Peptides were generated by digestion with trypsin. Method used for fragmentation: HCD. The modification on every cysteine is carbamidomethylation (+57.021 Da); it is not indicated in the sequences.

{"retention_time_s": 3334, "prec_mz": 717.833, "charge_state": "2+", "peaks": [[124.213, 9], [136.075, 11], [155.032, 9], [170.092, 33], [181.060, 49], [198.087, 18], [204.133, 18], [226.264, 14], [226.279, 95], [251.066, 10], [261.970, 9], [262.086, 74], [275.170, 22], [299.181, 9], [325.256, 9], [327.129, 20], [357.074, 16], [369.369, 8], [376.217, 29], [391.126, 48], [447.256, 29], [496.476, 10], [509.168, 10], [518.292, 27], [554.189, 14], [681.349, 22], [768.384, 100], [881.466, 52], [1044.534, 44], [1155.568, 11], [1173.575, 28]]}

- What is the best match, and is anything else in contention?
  {"NM(+15.99)EYISYAATAGK": "99%"}

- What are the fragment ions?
  y8: 768.384
b2: 262.086
y9: 881.466
b3: 391.126
y10: 1044.534
y4: 376.217
y5: 447.256
y11: 1173.575
y6: 518.292
y3: 275.170
y7: 681.349
b3-CH4SO: 327.129
b2-CH4SO: 198.087
y2: 204.133
b4: 554.189
y11-H2O: 1155.568
Y immonium: 136.075

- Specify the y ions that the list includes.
  y2, y3, y4, y5, y6, y7, y8, y9, y10 and y11.

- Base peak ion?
  The ion observed at m/z 768.384 is y8. It represents the last 8 residues (SYAATAGK), charge 1+.

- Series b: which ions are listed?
  b2, b3 and b4.

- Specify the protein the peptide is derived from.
  Uncharacterized protein (CHLRE_01g004450v5, A0A2K3E4Y0, Chlamydomonas reinhardtii), residues 135 to 147.